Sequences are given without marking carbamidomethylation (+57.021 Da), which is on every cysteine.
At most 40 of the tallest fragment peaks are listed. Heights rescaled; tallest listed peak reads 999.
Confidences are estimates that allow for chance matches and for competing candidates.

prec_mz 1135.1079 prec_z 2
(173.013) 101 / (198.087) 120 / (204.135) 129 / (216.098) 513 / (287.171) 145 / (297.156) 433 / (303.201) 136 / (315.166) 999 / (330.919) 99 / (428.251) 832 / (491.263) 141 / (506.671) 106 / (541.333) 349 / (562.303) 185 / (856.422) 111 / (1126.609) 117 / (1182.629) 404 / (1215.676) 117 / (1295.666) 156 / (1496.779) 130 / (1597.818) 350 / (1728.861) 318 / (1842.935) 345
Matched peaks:
y(2) +GK 204.135
y(3) +V 303.201
y(5) +GM 491.263
y(6) +A 562.303
y(12) 1182.629
y(15) +SNL 1496.779
y(16) +T 1597.818
y(17) +M 1728.861
b(2) +NT 216.098
b(3) +V 315.166
b(4) +I 428.251
b(5) +I 541.333
y(17)-17^2+ 856.422
b(2)-18 198.087
b(3)-18 297.156
a(3) 287.171
precursor-17^2+ 1126.609
Ranked matches:
- NTVIIMTSNLGAEHLLAGMVGK: confident, 99%
Elemental formula: C98H169N27O30S2
Precursor error: +1.9 ppm
Explained intensity: 85%
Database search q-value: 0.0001
Order taken from the database: N1-T2, S8-L10, G11-L16, G18-M19, G21-K22

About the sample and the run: The proteins were cleaved with trypsin. Analysis was carried out on Q Exactive.